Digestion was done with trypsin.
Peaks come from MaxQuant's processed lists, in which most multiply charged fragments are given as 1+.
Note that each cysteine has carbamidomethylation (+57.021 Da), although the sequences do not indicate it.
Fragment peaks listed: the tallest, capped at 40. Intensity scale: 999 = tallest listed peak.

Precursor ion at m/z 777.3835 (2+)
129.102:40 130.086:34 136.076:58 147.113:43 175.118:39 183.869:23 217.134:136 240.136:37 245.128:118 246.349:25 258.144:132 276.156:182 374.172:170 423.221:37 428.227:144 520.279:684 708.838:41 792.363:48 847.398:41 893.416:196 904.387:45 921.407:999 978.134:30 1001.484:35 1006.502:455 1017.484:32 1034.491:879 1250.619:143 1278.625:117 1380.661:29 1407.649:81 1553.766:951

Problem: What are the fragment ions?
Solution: 147.113 y1 +K | 276.156 y2 +E | 423.221 y3 +F | 520.279 y4 +P | 428.227 b4 | 792.363 b7 +YNS | 921.407 b8 +E | 1034.491 b9 +I | 1278.625 b11 +PF | 1407.649 b12 +E | 129.102 y1-H2O | 130.086 y1-NH3 | 258.144 y2-H2O | 904.387 b8-NH3 | 893.416 a8 | 1006.502 a9 | 1250.619 a11 | 1553.766 parent | 217.134 PF-CO internal | 245.128 PF internal | 374.172 PFE internal | 136.076 Imm-Y

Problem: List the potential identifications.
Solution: RGVDYNSEIPFEK
Probability: 0.99
Lower-ranked matches: -